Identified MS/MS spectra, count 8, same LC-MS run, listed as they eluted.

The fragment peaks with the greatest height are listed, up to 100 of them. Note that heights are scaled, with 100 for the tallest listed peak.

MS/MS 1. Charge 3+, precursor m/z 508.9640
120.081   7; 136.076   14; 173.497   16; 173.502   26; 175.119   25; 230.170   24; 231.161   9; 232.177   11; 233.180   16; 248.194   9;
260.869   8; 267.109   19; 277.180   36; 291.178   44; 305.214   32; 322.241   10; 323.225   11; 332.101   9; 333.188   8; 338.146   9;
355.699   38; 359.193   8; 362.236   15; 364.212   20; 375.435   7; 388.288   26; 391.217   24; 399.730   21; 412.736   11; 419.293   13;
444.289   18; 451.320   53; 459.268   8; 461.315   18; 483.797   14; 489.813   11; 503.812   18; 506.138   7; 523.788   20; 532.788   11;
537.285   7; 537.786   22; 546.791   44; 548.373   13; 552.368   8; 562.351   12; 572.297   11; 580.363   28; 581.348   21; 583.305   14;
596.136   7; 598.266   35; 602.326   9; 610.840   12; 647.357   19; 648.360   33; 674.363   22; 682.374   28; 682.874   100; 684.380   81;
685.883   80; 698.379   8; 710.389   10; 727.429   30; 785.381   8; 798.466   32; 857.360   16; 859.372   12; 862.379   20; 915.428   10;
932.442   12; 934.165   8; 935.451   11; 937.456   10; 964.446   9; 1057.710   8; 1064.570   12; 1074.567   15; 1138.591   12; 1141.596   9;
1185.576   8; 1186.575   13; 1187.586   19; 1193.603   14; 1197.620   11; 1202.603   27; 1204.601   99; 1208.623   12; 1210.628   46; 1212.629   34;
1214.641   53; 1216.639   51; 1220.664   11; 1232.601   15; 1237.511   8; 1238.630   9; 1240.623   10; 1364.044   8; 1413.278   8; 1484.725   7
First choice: [+304.2071]-RHEAFEK[+304.2071]
Conf.: 98%
Bond coverage: 5 of 6
Assignments: 451.32 y1 | 291.18 b2-17^2+ | 355.70 b3-17^2+ | 305.21 tag ion | 580.36 y2 | 391.22 b4-17^2+ | 537.79 b6^2+ | 581.35 b2-17 | 399.73 b4^2+ | 523.79 y6-18^2+ | 364.21 b3^2+ | 461.32 b1 | 1074.57 b6 | 562.35 y2-18 | 1064.57 y6 | 532.79 y6^2+ | 710.39 b3-17 | 231.16 b1^2+ | 338.15 internal-HEA | 120.08 immonium F

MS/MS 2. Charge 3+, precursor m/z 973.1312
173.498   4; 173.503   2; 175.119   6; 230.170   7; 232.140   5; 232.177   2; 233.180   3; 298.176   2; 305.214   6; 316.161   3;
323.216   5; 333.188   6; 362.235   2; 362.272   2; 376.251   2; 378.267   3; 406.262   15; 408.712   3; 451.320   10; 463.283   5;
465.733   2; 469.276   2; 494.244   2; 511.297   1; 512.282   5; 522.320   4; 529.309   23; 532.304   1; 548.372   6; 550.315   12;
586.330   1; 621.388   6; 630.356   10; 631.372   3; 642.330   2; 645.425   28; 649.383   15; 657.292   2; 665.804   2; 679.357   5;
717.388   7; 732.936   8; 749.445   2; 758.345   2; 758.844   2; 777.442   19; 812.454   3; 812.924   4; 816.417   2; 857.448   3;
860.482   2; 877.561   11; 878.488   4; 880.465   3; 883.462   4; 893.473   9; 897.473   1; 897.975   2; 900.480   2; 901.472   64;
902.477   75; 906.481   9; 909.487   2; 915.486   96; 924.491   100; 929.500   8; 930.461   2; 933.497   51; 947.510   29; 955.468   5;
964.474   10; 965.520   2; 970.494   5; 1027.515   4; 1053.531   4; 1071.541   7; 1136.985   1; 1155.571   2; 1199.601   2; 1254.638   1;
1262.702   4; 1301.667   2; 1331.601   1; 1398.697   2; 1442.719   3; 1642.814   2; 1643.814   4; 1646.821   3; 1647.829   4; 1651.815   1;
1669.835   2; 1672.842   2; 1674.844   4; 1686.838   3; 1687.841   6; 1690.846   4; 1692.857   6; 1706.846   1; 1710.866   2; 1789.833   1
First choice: [+304.2071]-ASSEHNGPMDGQNGAESSPDPPK[+304.2071]
Conf.: 90%
Bond coverage: 12 of 22
Assignments: 645.43 y3 | 550.32 b3 | 451.32 y1 | 305.21 tag ion | 548.37 y2 | 463.28 b2 | 679.36 b4 | 323.22 y3^2+ | 522.32 a3 | 408.71 b5^2+ | 816.42 b5 | 376.25 b1 | 657.29 b10-17^2+ | 930.46 b6 | 665.80 b10^2+ | 758.84 b12^2+ M+1 | 494.24 b7^2+ | 465.73 b6^2+ | 758.35 b12^2+ | 532.30 b3-18 | 1136.99 b20^2+

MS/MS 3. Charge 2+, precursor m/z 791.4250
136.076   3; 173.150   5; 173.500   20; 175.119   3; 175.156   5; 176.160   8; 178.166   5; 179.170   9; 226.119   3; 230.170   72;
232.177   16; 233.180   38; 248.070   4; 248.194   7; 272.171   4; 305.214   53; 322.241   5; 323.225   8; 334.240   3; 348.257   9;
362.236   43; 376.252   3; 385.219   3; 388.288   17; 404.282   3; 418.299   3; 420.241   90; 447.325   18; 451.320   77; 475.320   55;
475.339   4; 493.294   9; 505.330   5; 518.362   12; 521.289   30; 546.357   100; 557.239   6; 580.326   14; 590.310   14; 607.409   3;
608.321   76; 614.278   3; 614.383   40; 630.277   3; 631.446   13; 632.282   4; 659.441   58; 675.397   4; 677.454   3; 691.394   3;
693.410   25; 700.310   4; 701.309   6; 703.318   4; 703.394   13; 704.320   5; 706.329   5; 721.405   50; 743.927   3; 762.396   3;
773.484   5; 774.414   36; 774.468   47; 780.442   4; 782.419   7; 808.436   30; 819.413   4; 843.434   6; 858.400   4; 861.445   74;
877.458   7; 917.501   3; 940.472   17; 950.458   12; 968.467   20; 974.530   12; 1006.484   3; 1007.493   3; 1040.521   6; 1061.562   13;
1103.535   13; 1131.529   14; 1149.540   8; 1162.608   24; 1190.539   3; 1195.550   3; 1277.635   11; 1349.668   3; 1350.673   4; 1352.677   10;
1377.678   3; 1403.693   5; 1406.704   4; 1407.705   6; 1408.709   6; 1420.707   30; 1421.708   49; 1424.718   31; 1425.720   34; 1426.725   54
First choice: [+304.2071]-DTSISC[+57.0215]YK[+304.2071]
Conf.: 99%
Bond coverage: 7 of 7
Assignments: 420.24 b1 | 451.32 y1 | 608.32 b3 | 861.45 y4 | 305.21 tag ion | 721.41 b4 | 614.38 y2 | 774.41 y3 | 521.29 b2 | 808.44 b5 | 693.41 a4 | 1162.61 y7 | 968.47 b6 | 940.47 a6 | 590.31 b3-18 | 1131.53 b7 | 580.33 a3 | 703.39 b4-18 | 1061.56 y6 | 1103.54 a7 | 974.53 y5 | 950.46 b6-18 | 493.29 a2 | 782.42 precursor-18^2+ | 843.43 y4-18 | 780.44 a5 | 136.08 immonium Y

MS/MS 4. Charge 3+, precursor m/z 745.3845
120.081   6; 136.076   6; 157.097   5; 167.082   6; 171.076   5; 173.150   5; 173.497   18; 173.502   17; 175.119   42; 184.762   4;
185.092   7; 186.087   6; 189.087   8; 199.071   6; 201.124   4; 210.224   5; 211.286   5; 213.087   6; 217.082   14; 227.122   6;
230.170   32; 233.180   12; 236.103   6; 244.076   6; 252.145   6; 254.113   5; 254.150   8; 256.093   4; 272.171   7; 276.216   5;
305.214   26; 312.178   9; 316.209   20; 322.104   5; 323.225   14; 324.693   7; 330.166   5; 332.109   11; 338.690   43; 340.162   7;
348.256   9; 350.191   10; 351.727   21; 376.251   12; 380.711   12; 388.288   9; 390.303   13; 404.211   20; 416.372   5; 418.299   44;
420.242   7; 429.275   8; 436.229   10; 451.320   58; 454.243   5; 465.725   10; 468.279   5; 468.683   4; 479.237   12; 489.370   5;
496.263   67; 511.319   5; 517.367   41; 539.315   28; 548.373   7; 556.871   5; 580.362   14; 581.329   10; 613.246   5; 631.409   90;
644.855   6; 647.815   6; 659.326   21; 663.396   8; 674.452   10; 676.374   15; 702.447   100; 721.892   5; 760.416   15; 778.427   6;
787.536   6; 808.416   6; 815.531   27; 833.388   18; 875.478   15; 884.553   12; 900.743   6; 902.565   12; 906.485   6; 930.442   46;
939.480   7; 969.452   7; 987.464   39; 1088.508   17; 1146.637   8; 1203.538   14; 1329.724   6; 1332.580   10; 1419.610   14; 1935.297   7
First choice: [+304.2071]-LVNALSEDTGPSSYPSHR
Conf.: 99%
Bond coverage: 15 of 17
Assignments: 702.45 b4 | 631.41 b3 | 496.26 y4 | 930.44 y8 | 418.30 b1 | 175.12 y1 | 517.37 b2 | 987.46 y9 | 815.53 b5 | 305.21 tag ion | 659.33 y5 | 833.39 y7 | 1088.51 y10 | 1203.54 y11 | 217.08 internal-SE | 1419.61 y13 | 390.30 a1 | 902.57 b6 | 884.55 b6-18 | 479.24 y4-17 | 332.11 internal-SED | 1332.58 y12 | 465.73 y8^2+ | 674.45 a4 | 312.18 y2 | 189.09 internal-SE-28 | 1146.64 b8 | 185.09 internal-PS | 969.45 y9-18 | 136.08 immonium Y | 167.08 internal-PS-18 | 787.54 a5 | 199.07 internal-SE-18 | 186.09 internal-NA | 157.10 internal-PS-28 | 489.37 a2 | 330.17 y5^2+ | 201.12 internal-LS

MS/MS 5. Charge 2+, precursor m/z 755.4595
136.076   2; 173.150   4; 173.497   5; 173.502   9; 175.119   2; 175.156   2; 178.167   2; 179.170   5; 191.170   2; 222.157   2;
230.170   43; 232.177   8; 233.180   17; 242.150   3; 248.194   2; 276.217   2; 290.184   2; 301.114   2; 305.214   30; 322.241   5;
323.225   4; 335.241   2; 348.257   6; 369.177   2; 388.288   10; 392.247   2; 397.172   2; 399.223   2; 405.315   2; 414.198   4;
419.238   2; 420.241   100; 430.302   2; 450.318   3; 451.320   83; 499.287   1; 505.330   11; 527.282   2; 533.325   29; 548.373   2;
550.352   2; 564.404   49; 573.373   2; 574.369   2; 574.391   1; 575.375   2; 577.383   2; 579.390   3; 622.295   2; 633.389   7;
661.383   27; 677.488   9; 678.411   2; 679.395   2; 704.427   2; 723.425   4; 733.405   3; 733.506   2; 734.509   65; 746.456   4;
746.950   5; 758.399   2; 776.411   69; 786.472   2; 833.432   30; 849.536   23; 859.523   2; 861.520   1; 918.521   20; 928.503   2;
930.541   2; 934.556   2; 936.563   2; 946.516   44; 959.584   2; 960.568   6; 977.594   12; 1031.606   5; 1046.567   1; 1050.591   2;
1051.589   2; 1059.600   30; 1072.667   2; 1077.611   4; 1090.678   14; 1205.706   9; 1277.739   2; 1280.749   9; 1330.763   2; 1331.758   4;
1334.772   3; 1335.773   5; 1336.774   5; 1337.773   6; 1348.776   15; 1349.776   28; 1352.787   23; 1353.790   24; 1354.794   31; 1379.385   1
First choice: [+304.2071]-DIQDGLLK[+304.2071]
Conf.: 99%
Bond coverage: 7 of 7
Assignments: 420.24 b1 | 451.32 y1 | 776.41 b4 | 734.51 y4 | 564.40 y2 | 946.52 b6 | 833.43 b5 | 1059.60 b7 | 305.21 tag ion | 533.33 b2 | 661.38 b3 | 849.54 y5 | 918.52 a6 | 1090.68 y7 | 977.59 y6 | 505.33 a2 | 677.49 y3 | 633.39 a3 | 960.57 y6-17 | 746.95 precursor-17^2+ | 1031.61 a7 | 414.20 internal-IQDG | 746.46 precursor-18^2+ | 242.15 internal-IQ | 959.58 y6-18 | 928.50 b6-18 | 399.22 internal-DGLL | 758.40 b4-18 | 1072.67 y7-18 | 301.11 internal-QDG | 392.25 a1

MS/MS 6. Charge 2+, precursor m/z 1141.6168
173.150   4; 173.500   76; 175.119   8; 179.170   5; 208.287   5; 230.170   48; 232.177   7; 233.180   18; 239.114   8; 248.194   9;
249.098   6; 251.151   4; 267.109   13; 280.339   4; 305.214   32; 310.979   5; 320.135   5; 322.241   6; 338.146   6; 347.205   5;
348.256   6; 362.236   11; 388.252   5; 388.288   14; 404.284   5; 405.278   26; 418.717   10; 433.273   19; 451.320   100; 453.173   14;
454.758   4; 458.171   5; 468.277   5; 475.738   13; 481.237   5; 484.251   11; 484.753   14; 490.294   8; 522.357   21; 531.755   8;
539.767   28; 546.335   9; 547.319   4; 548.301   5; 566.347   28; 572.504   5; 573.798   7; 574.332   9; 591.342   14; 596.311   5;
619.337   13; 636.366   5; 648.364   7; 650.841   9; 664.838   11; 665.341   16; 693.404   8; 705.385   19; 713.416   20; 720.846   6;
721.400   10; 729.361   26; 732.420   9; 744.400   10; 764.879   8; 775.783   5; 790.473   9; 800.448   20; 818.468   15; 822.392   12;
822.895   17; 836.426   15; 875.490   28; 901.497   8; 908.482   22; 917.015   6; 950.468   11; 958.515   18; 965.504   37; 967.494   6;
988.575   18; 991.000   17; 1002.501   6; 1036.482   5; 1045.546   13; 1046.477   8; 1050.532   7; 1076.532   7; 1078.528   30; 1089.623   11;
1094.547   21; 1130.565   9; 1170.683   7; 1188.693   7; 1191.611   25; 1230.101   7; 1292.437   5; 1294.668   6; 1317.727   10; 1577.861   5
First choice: [+304.2071]-GAGTGGLGLTVEGPC[+57.0215]EAK[+304.2071]
Conf.: 99%
Bond coverage: 15 of 17
Assignments: 451.32 y1 | 965.50 y6 | 305.21 tag ion | 875.49 b8 | 405.28 a2 | 908.48 y5 | 1094.55 y7 | 522.36 y2 | 433.27 b2 | 705.39 b6 | 988.58 b9 | 818.47 b7 | 591.34 b4 | 1089.62 b10 | 362.24 b1 | 1317.73 b12 | 790.47 a7 | 490.29 b3 | 648.36 b5 | 1170.68 b11-18 | 1188.69 b11 | 1076.53 y7-18 | 1294.67 y9 | 1577.86 y12 | 458.17 internal-PC[+57.0215]EA

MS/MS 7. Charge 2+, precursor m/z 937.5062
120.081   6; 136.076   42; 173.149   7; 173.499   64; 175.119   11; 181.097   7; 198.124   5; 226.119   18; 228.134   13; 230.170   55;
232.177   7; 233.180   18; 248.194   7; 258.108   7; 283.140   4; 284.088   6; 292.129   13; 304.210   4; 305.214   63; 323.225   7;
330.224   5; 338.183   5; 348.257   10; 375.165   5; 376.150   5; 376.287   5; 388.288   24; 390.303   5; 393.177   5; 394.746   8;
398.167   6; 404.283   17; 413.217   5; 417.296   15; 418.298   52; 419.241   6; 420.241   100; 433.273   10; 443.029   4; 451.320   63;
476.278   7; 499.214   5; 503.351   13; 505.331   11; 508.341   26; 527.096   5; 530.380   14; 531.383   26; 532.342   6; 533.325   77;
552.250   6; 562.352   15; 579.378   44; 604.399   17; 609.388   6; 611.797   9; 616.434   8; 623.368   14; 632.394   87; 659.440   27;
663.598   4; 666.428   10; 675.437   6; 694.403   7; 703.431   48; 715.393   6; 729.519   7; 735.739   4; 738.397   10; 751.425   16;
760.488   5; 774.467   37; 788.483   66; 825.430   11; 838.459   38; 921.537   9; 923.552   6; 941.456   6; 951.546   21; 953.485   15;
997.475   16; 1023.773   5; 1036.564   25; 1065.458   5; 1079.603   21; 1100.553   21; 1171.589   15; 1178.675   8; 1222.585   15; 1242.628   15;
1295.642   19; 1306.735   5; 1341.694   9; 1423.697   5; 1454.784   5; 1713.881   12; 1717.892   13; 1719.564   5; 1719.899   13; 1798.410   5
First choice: [+304.2071]-DLVAAFDSGDQK[+304.2071]
Conf.: 99%
Bond coverage: 11 of 11
Assignments: 420.24 b1 | 632.39 b3 | 533.33 b2 | 451.32 y1 | 305.21 tag ion | 703.43 b4 | 579.38 y2 | 838.46 y5 | 774.47 b5 | 1036.56 b7 | 1100.55 y7 | 1295.64 b10 | 604.40 a3 | 751.43 y4 | 1242.63 y9 | 1171.59 y8 | 953.49 y6 | 562.35 y2-17 | 505.33 a2 | 921.54 b6 | 1341.69 y10 | 694.40 y3 | 120.08 immonium F | 675.44 a4 | 1454.78 y11 | 1423.70 b11

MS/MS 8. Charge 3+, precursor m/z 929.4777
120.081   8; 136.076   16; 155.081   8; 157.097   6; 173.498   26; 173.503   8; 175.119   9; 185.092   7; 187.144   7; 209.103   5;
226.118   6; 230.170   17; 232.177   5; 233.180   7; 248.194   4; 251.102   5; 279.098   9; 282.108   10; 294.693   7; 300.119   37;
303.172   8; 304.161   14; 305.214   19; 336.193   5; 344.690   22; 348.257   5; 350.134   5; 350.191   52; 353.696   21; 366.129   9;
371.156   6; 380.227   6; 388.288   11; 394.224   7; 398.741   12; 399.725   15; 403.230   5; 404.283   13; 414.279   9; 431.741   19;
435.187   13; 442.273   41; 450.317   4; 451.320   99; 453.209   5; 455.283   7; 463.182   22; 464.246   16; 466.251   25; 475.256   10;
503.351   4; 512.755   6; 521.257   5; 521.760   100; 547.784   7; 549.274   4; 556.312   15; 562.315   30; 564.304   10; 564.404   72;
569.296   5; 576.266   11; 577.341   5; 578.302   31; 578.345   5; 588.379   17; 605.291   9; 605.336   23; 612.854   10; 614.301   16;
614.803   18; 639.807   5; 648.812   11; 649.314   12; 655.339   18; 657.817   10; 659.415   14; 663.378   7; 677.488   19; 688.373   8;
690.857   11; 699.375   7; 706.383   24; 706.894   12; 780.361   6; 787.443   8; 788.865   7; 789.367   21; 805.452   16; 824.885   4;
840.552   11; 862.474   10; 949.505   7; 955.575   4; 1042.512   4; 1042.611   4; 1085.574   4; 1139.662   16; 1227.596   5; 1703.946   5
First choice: [+304.2071]-HYTVGSYDSFDAPSDYIIK[+304.2071]
Conf.: 99%
Bond coverage: 16 of 18
Assignments: 451.32 y1 | 564.40 y2 | 442.27 b1 | 300.12 internal-PSD | 466.25 b6-18^2+ | 706.38 b3 | 605.34 b2 | 344.69 b3-18^2+ | 463.18 internal-PSDY | 353.70 b3^2+ | 677.49 y3 | 431.74 b5^2+ | 305.21 tag ion | 614.80 b8^2+ M+1 | 805.45 b4 | 1139.66 y7 | 614.30 b8^2+ | 136.08 immonium Y | 649.31 b9-18^2+ M+1 | 648.81 b9-18^2+ | 576.27 internal-PSDYI | 840.55 y4 | 282.11 internal-PSD-18 | 475.26 b6^2+ | 657.82 b9^2+ | 862.47 b5 | 414.28 a1 | 366.13 internal-SYD | 605.29 b8-18^2+ | 279.10 internal-YD | 787.44 b4-18 | 688.37 b3-18 | 120.08 immonium F | 303.17 b2^2+ | 394.22 b4-18^2+ | 788.87 b11^2+ | 949.51 b6 | 185.09 internal-PS | 547.78 b7-18^2+ | 371.16 internal-DAPS | 157.10 internal-VG | 350.13 internal-DSF | 403.23 b4^2+ | 577.34 a2 | 1227.60 b8 | 251.10 internal-SY | 1042.61 y6 | 955.58 y5

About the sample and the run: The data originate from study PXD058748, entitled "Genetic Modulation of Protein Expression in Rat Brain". The specimen is from Rattus norvegicus. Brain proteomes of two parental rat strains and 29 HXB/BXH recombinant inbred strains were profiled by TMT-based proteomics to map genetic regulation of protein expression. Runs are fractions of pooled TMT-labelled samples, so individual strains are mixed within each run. Conditions of this sample: material: whole brain. Digestion was done with trypsin. The fragmentation method was HCD, and the measurements were made on Orbitrap Fusion.